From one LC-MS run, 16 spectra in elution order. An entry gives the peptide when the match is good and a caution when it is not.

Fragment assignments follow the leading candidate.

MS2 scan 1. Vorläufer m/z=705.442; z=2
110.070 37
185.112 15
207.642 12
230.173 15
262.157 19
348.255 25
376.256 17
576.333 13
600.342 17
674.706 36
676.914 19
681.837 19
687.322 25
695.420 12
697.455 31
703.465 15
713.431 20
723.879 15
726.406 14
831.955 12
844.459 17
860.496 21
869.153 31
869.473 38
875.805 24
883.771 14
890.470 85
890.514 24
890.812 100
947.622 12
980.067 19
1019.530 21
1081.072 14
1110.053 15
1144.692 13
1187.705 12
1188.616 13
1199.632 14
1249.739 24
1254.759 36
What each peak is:
| m/z | ion |
|---|---|
| 110.070 | immonium H |
| 348.255 | a1 |
| 376.256 | b1 |
| 600.342 | b3 |
| 695.420 | b4-18 |
| 697.455 | y3 |
| 713.431 | b4 |
| 860.496 | b5 |
Ranked matches:
1) [TMTpro]-ASHIFVK[TMTpro], probability 95%

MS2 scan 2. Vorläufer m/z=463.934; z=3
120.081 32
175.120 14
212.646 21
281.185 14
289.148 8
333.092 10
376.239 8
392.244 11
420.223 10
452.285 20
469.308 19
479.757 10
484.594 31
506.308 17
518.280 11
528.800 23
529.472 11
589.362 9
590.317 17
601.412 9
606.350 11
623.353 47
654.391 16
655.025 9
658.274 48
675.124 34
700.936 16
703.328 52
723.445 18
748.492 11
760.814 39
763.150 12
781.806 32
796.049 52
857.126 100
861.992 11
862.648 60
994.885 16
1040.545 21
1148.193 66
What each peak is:
| m/z | ion |
|---|---|
| 120.081 | immonium F |
| 175.120 | y1 |
| 452.285 | b1 |
| 623.353 | y5 |
Ranked matches:
1) [TMTpro]-FQSVFTVTR picked at isotope +1, probability 40%

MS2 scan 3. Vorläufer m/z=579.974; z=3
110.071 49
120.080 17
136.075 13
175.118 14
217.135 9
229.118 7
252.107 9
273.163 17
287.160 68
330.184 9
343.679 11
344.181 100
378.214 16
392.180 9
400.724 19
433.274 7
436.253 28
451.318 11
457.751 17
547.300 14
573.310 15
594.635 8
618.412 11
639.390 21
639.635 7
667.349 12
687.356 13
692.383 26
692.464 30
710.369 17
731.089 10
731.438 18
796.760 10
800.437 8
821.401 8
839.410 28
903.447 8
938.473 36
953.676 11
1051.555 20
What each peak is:
| m/z | ion |
|---|---|
| 110.071 | immonium H |
| 136.075 | immonium Y |
| 175.118 | y1 |
| 229.118 | int(VE) |
| 252.107 | int(HN) |
| 287.160 | b2(2+) |
| 344.181 | b3(2+) |
| 392.180 | int(VEY) |
| 400.724 | b4(2+) |
| 436.253 | b1 |
| 547.300 | y4 |
| 573.310 | b2 |
| 687.356 | b3 |
| 710.369 | y5 |
| 800.437 | b4 |
| 821.401 | y6-18 |
| 839.410 | y6 |
| 938.473 | y7 |
| 1051.555 | y8 |
Ranked matches:
1) [TMTpro]-MHNIVEYMLQR, probability 99%

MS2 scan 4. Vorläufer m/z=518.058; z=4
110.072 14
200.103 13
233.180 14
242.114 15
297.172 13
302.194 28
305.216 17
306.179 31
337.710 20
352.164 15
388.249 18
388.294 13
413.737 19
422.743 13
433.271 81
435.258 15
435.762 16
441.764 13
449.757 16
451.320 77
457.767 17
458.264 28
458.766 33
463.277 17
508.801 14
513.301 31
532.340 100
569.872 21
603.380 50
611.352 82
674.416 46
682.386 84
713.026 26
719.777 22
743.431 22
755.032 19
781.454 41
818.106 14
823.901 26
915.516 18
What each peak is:
| m/z | ion |
|---|---|
| 200.103 | int(AQ) |
| 305.216 | tag ion |
| 306.179 | y2(2+) |
| 433.271 | b1 |
| 451.320 | y1 |
| 513.301 | precursor-18(4+) |
| 532.340 | b2 |
| 603.380 | b3 |
| 611.352 | y2 |
| 674.416 | b4 |
| 682.386 | y3 |
| 743.431 | b5-18 |
| 781.454 | y4 |
| 915.516 | b7-18 |
Ranked matches:
1) [TMTpro]-QVAASTAQLLVAC[Carbamidomethyl]K[TMTpro] picked at isotope +1, probability 99%

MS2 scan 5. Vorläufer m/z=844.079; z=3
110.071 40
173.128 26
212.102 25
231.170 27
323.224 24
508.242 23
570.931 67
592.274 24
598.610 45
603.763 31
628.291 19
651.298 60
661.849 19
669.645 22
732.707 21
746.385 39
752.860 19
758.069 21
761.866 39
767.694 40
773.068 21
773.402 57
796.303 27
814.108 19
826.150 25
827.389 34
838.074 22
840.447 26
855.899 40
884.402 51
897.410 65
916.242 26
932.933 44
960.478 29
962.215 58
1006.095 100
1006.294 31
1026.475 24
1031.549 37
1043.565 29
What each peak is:
| m/z | ion |
|---|---|
| 110.071 | immonium H |
| 231.170 | y2 |
| 746.385 | b3 |
| 752.860 | b10-18(2+) |
| 761.866 | b10(2+) |
| 827.389 | b11(2+) |
| 838.074 | precursor-18(3+) |
| 855.899 | b12(2+) |
| 897.410 | b13-18(2+) |
| 932.933 | b14-18(2+) |
| 1031.549 | b6 |
Ranked matches:
1) [TMTpro]-MYFLTAHHC[Carbamidomethyl]GMGTASTAASIV, probability 70%

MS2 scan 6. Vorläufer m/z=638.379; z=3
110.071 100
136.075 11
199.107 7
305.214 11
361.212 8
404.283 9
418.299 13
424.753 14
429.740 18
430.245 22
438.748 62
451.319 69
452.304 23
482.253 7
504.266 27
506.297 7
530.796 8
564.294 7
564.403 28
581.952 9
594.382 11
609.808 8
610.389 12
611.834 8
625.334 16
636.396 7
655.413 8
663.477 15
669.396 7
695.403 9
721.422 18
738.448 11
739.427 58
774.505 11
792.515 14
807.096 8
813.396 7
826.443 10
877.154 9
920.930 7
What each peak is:
| m/z | ion |
|---|---|
| 110.071 | immonium H |
| 136.075 | immonium Y |
| 305.214 | tag ion |
| 418.299 | b1 |
| 429.740 | b5-18(2+) |
| 430.245 | b5-18(2+) M+1 |
| 438.748 | b5(2+) |
| 451.319 | y1 |
| 504.266 | b6(2+) |
| 564.403 | y2 |
| 610.389 | a3 |
| 625.334 | b8(2+) |
| 663.477 | y3 |
| 721.422 | b4-18 |
| 739.427 | b4 |
| 774.505 | y4-18 |
| 792.515 | y4 |
Ranked matches:
1) [TMTpro]-IGYTHMLEVLK[TMTpro] picked at isotope +1, probability 99%

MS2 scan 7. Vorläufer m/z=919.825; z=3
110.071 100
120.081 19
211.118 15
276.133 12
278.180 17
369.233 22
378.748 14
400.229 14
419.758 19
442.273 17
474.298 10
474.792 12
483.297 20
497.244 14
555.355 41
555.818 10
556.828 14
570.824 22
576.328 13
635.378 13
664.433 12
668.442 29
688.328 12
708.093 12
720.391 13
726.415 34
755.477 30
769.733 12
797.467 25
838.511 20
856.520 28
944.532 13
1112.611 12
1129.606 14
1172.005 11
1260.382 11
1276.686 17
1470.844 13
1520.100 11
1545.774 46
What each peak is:
| m/z | ion |
|---|---|
| 110.071 | immonium H |
| 120.081 | immonium F |
| 276.133 | int(FQ) |
| 278.180 | b2(2+) |
| 369.233 | b4-18(2+) |
| 400.229 | y3 |
| 419.758 | b5-18(2+) |
| 442.273 | b1 |
| 497.244 | y4-17 |
| 555.355 | b2 |
| 570.824 | b7(2+) |
| 668.442 | b3 |
| 726.415 | y6 |
| 755.477 | b4 |
| 797.467 | y7 |
| 838.511 | b5-18 |
| 856.520 | b5 |
| 944.532 | y8 |
| 1129.606 | y10 |
| 1276.686 | y11 |
| 1545.774 | y14 |
Ranked matches:
1) [TMTpro]-HLISTHFAPGDFQGFALVNPQR picked at isotope +1, probability 99%

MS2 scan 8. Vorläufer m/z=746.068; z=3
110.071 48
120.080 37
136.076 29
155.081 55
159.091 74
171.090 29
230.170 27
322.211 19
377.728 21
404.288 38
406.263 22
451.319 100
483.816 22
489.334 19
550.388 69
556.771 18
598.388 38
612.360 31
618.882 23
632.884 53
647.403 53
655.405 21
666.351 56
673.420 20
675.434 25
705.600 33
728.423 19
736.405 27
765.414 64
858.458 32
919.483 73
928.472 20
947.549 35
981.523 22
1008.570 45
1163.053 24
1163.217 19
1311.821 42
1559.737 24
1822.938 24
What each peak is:
| m/z | ion |
|---|---|
| 136.076 | immonium Y |
| 159.091 | immonium W |
| 404.288 | b1 |
| 451.319 | y1 |
| 550.388 | y2 |
| 666.351 | b3 |
| 765.414 | b4 |
| 919.483 | b6 |
Ranked matches:
1) [TMTpro]-VM[Oxidation]DVPGLYC[Carbamidomethyl]SGWVK[TMTpro] picked at isotope +1, probability 60%

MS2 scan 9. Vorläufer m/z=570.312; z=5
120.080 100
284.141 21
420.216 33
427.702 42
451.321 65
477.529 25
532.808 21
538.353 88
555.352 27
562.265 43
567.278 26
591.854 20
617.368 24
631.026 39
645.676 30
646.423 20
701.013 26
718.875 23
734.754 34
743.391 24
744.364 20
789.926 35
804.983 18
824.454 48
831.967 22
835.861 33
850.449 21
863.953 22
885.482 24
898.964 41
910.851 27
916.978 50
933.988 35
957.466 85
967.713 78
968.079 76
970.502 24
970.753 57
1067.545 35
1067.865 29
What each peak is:
| m/z | ion |
|---|---|
| 120.080 | immonium F |
| 451.321 | y1 |
| 538.353 | y2 |
| 567.278 | b2 |
| 789.926 | b11(2+) |
| 898.964 | b13(2+) |
Ranked matches:
1) [TMTpro]-DM[Oxidation]AAFNERPIIFALSNPTSK[TMTpro] picked at isotope +1, probability 70%

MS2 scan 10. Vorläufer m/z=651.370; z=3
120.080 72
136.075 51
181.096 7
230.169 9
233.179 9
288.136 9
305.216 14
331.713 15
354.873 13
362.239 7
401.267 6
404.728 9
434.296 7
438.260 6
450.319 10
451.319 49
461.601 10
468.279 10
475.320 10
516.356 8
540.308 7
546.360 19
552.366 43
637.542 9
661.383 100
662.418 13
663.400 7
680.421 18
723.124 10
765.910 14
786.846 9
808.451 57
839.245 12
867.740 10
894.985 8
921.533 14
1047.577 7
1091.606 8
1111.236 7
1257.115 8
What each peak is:
| m/z | ion |
|---|---|
| 120.080 | immonium F |
| 136.075 | immonium Y |
| 305.216 | tag ion |
| 331.713 | y3-18(2+) |
| 362.239 | b1 |
| 434.296 | y1-17 |
| 451.319 | y1 |
| 475.320 | b2 |
| 546.360 | b3 |
| 552.366 | y2 |
| 661.383 | b4 |
| 662.418 | y3-18 |
| 663.400 | y3-17 |
| 680.421 | y3 |
| 808.451 | b5 |
| 921.533 | b6 |
| 1091.606 | b8-18 |
Ranked matches:
1) [TMTpro]-GIADFLSTYQTK[TMTpro], probability 99%

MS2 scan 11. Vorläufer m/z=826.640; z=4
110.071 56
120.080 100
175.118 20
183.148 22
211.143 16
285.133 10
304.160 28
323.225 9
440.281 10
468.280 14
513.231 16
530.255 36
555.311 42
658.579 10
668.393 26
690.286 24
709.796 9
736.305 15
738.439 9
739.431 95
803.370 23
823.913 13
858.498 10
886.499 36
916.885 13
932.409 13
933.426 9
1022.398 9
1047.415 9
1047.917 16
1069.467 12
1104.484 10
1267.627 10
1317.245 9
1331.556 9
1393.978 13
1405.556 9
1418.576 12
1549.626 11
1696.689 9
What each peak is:
| m/z | ion |
|---|---|
| 110.071 | immonium H |
| 120.080 | immonium F |
| 175.118 | y1 |
| 183.148 | int(PL-28) |
| 211.143 | int(PL) |
| 285.133 | int(HF) |
| 304.160 | y2 |
| 440.281 | a1 |
| 468.280 | b1 |
| 513.231 | y4-17 |
| 530.255 | y4 |
| 555.311 | b2 |
| 668.393 | b3 |
| 690.286 | y5 |
| 736.305 | y17(3+) |
| 739.431 | b4 |
| 803.370 | y6 |
| 858.498 | a5 |
| 886.499 | b5 |
| 916.885 | y14(2+) |
| 932.409 | y7 |
| 1047.415 | y16(2+) |
| 1047.917 | y16(2+) M+1 |
| 1069.467 | y8 |
Ranked matches:
1) [TMTpro]-YSIAFPLLC[Carbamidomethyl]THFMSC[Carbamidomethyl]THELC[Carbamidomethyl]PEER picked at isotope +1, probability 99%

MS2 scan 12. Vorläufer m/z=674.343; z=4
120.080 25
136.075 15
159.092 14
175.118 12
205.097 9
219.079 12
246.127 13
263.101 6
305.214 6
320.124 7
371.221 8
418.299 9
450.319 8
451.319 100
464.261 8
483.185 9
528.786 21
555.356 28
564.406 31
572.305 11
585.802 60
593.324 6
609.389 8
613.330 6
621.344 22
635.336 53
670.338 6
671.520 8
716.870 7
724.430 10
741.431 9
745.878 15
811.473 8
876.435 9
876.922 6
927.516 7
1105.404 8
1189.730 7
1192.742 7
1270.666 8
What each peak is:
| m/z | ion |
|---|---|
| 120.080 | immonium F |
| 136.075 | immonium Y |
| 159.092 | immonium W |
| 205.097 | int(GF) |
| 219.079 | int(MS) |
| 263.101 | int(FD) |
| 305.214 | tag ion |
| 320.124 | int(GFD) |
| 371.221 | b3(2+) |
| 418.299 | b1 |
| 451.319 | y1 |
| 464.261 | b4(2+) |
| 483.185 | int(YGFD) |
| 528.786 | b5(2+) |
| 555.356 | b2 |
| 564.406 | y2 |
| 585.802 | b6(2+) |
| 635.336 | b7(2+) |
| 716.870 | b8(2+) |
| 724.430 | y3 |
| 741.431 | b3 |
| 811.473 | y4 |
| 876.435 | b11(2+) |
| 927.516 | b4 |
Ranked matches:
1) [TMTpro]-IHWWENVYGFDMSC[Carbamidomethyl]IK[TMTpro] picked at isotope +1, probability 99%

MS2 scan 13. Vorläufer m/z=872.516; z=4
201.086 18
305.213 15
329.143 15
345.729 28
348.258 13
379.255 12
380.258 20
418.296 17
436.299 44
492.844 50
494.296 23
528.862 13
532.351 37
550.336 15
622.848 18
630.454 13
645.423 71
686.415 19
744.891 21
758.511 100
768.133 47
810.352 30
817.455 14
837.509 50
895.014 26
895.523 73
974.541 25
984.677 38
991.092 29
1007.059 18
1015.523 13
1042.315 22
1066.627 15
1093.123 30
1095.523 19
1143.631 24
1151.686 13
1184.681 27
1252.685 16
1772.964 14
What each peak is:
| m/z | ion |
|---|---|
| 305.213 | tag ion |
| 329.143 | int(AEGA) |
| 418.296 | b1 |
| 532.351 | b2 |
| 645.423 | b3 |
| 758.511 | b4 |
| 837.509 | y10(2+) |
| 895.014 | y11(2+) |
| 895.523 | y11(2+) M+1 |
| 974.541 | y6 |
| 984.677 | b6 |
| 1184.681 | y8 |
Ranked matches:
1) [TMTpro]-LNIIIIAEGAIDRN[Deamidated]GK[TMTpro]PISSSYVK[TMTpro] picked at isotope +2, probability 85%

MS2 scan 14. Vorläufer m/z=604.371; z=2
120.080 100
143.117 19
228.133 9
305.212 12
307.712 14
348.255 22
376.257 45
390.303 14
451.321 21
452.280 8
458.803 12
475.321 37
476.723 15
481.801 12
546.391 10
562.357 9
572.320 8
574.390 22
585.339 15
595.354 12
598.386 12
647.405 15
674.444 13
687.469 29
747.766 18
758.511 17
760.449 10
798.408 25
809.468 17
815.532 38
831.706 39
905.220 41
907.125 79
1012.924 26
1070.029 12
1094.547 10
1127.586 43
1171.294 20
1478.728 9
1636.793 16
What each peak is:
| m/z | ion |
|---|---|
| 120.080 | immonium F |
| 228.133 | y3-18 |
| 305.212 | tag ion |
| 348.255 | a1 |
| 475.321 | b2 |
| 546.391 | a3 |
| 574.390 | b3 |
| 687.469 | b4 |
| 758.511 | b5 |
| 815.532 | b6 |
Ranked matches:
1) [TMTpro]-AVVLAGFGGL, probability 99%

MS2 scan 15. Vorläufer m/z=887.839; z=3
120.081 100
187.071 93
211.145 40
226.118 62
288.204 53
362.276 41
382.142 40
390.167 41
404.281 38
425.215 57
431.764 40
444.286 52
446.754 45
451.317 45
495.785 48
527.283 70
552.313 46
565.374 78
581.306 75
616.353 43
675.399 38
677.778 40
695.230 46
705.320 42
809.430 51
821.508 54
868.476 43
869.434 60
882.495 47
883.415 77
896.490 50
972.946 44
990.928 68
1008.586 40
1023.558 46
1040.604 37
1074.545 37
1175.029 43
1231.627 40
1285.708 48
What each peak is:
| m/z | ion |
|---|---|
| 120.081 | immonium F |
| 288.204 | y2 |
| 565.374 | b2 |
| 896.490 | b5 |
| 1285.708 | y11 |
Ranked matches:
1) [TMTpro]-FIPSM[Oxidation]VGPILEVTLTPEVELR picked at isotope +1, probability 30%

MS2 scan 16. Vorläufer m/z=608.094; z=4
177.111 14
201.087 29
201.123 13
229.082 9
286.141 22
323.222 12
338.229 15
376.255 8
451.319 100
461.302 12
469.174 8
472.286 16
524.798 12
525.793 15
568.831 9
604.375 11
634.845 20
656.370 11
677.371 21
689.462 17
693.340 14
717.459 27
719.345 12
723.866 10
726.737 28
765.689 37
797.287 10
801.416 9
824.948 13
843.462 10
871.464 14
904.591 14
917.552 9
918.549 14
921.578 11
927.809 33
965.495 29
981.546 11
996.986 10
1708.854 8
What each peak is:
| m/z | ion |
|---|---|
| 286.141 | int(LGD) |
| 451.319 | y1 |
| 604.375 | b2 |
| 689.462 | a3 |
| 717.459 | b3 |
| 917.552 | b5 |
| 918.549 | b5 M+1 |
| 981.546 | y6 |
Ranked matches:
1) [TMTpro]-WLLAEMLGDLSDSQLK[TMTpro] picked at isotope +2, probability 80%

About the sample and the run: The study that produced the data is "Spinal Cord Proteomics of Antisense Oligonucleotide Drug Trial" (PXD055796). Organism of origin: Homo sapiens. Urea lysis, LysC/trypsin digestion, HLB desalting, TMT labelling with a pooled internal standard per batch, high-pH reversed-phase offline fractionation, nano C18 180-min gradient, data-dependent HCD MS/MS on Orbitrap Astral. Conditions of this sample: run type: fraction series; material: spinal cord tissue; extract: high-pH reversed-phase peptide fraction; fraction: 24. Digestion enzyme: trypsin. The instrument in this experiment was Orbitrap Astral; ions were fragmented by HCD.